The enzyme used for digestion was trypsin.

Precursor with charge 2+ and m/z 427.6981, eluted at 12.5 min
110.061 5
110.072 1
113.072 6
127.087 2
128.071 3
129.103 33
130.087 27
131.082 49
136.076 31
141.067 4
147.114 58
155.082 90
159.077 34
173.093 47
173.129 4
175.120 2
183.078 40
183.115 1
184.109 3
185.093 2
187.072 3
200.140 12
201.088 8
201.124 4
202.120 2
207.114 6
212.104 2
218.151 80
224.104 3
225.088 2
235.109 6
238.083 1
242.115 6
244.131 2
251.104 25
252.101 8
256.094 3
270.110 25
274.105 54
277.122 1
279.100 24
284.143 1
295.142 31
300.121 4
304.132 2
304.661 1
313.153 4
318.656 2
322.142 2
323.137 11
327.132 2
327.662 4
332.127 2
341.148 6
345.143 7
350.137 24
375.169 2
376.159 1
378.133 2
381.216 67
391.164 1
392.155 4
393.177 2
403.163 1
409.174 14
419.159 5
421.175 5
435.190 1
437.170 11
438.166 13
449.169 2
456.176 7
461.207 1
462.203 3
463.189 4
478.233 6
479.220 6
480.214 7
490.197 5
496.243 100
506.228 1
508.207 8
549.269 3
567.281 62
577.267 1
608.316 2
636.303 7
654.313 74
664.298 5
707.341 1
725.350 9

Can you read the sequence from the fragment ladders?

Precursor neutral mass is 853.382 Da (m/z 427.6981, charge state 2+).

For the y series, read from the C-terminus and start from water plus a proton (19.018):
y1 147.114: +128.096 = K
y2 218.151: +71.037 = A
y3 381.216: +163.065 = Y
y4 496.243: +115.027 = D
y5 567.281: +71.038 = A
y6 654.313: +87.032 = S
y7 725.350: +71.037 = A
The last y ion falls 129.04 short of MH+, which corresponds to E

The matching sequence is EASADYAK, which has a calculated mass of 853.382 Da.

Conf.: 0.99
Peak identities: 147.114 is y1 | 218.151 is y2 | 381.216 is y3 | 496.243 is y4 | 567.281 is y5 | 284.143 is y5²⁺ | 654.313 is y6 | 327.662 is y6²⁺ | 725.350 is y7 | 201.088 is b2 | 129.103 is y1-H2O | 130.087 is y1-NH3 | 200.140 is y2-H2O | 201.124 is y2-NH3 | 478.233 is y4-H2O | 479.220 is y4-NH3 | 549.269 is y5-H2O | 636.303 is y6-H2O | 318.656 is y6-H2O²⁺ | 707.341 is y7-H2O | 183.078 is b2-H2O | 270.110 is b3-H2O | 341.148 is b4-H2O | 456.176 is b5-H2O | 173.093 is a2 | 131.082 is internal AS-CO | 141.067 is internal AS-H2O | 159.077 is internal AS | 187.072 is internal AD | 207.114 is internal YA-CO | 235.109 is internal YA | 251.104 is internal DY-CO | 256.094 is internal SAD-H2O | 274.105 is internal SAD | 279.100 is internal DY | 345.143 is internal ASAD | 350.137 is internal ADY | 421.175 is internal ADYA | 437.170 is internal SADY | 136.076 is Y immonium